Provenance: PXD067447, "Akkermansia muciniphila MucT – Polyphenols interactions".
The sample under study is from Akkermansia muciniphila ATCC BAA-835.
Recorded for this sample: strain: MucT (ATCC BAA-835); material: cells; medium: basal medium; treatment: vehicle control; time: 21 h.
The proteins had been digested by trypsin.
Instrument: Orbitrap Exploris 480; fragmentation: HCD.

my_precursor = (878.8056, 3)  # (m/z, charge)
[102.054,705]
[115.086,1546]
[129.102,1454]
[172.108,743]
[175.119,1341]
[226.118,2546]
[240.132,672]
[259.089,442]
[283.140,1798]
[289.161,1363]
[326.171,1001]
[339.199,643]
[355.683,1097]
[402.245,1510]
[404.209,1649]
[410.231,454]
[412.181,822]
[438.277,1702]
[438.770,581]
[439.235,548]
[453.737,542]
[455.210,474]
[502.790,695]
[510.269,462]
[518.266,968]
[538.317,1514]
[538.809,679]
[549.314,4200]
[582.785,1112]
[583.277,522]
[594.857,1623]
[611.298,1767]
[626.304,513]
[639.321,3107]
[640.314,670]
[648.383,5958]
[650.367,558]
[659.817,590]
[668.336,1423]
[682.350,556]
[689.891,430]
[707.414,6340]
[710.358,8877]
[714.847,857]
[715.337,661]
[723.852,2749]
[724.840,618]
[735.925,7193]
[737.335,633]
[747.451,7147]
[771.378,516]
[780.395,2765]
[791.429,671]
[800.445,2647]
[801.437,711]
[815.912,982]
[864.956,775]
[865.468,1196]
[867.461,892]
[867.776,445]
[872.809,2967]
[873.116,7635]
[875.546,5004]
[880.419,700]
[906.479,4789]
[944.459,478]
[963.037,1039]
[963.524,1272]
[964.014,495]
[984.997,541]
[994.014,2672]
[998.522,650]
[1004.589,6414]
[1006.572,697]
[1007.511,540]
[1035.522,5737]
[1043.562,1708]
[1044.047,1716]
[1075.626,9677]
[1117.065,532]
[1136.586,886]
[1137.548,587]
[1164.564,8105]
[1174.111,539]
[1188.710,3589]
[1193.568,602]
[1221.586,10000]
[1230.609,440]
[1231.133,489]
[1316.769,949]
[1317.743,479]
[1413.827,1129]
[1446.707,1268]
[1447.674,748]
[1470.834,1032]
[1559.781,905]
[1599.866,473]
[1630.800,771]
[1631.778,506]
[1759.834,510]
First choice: RGPQAEAPVEEGPQLAEKVVFINR
Assignment confidence: firm
Lower-ranked matches: none found
PTMs: none
Chemical formula: C116H188N34O36
Precursor error: +0.9 ppm
Bonds covered: 18 of 23
Species: Akkermansia muciniphila
Order not shown by the fragments: R1-E6
Matched peaks:
immonium E 102.05
y1 175.12
internal-PQ 226.12
internal-GPQ 283.14
y2 289.16
internal-PVE 326.17
b7++ 355.68
y3 402.25
b8++ 404.21
internal-EGPQ 412.18
y7++ 438.28
internal-PVEE 455.21
b10++ 518.27
y9++ 538.32
y4 549.31
b11++ 582.79
y10++ 594.86
b12++ 611.30
b6 639.32
y5 648.38
b13++ 659.82
y12++ 707.41
b7 710.36
b14-H2O++ 714.85
b14-NH3++ 715.34
b14++ 723.85
y13++ 735.93
y6 747.45
b15++ 780.40
y14++ 800.45
b16++ 815.91
prec-H2O+++ 872.81
y7 875.55
b9 906.48
b19++ 994.01
y8 1004.59
b10 1035.52
y9 1075.63
b11 1164.56
y10 1188.71
b12 1221.59
y23-NH3++ 1231.13
y11 1316.77
y12 1413.83
b14 1446.71
y13 1470.83
b15 1559.78